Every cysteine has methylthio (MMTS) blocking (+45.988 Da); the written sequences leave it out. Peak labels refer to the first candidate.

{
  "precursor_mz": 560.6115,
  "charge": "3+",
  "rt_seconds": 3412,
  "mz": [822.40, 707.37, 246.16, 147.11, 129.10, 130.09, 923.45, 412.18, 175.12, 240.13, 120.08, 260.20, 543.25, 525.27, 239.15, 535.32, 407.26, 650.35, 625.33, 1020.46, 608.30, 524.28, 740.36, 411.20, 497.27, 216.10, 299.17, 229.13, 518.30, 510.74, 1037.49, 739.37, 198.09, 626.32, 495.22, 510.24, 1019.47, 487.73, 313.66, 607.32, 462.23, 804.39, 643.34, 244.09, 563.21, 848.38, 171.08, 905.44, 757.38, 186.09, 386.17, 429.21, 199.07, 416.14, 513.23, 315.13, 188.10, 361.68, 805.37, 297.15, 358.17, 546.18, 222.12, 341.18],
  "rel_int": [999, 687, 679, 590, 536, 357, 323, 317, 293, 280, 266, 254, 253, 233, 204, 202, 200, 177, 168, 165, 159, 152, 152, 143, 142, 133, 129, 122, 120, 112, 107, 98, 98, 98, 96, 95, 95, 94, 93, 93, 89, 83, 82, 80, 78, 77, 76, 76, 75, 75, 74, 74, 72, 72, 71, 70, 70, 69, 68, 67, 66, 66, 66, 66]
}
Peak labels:
ion	m/z
y1 +K	147.11
y2 +L	260.20
y3 +F	407.26
y4 +Q	535.32
y5 +D	650.35
y6 +G	707.37
y7 +N[Deamidated]	822.40
y8 +T	923.45
y8++	462.23
y9 +N	1037.49
b4	429.21
b6 +LT	643.34
b7 +N	757.38
y1-H2O	129.10
y1-NH3	130.09
y4-NH3	518.30
y7-H2O	804.39
y7-NH3	805.37
y8-H2O	905.44
y9-H2O	1019.47
y9-NH3	1020.46
y9-H2O++	510.24
y9-NH3++	510.74
b2-H2O	239.15
b2-NH3	240.13
b2-H2O++	120.08
b3-NH3	297.15
b4-H2O	411.20
b4-NH3	412.18
b5-H2O	524.28
b5-NH3	525.27
b6-H2O	625.33
b6-NH3++	313.66
b7-H2O	739.37
b7-NH3	740.36
int TN-CO	188.10
int TN-H2O	198.09
int TN	216.10
int DQ	244.09
int N[Deamidated]GDQ	416.14
Top hit: QKGDLTNTN[Deamidated]GDQFLK
Conf.: 99%
Alternatives: -
PTMs: deamidation on N9
Formula: C71H114N20O27
Calculated monoisotopic mass: 1678.8162 Da
Precursor mass error: -2.1 ppm
Intensity explained: 73%
Backbone bonds with an ion: 10 of 14
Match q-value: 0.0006
Measured neutral mass: 1678.813 Da

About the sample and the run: Organism(s): Marchantia polymorpha. Protease: trypsin. Instrument = Orbitrap Exploris 480; fragmentation = HCD.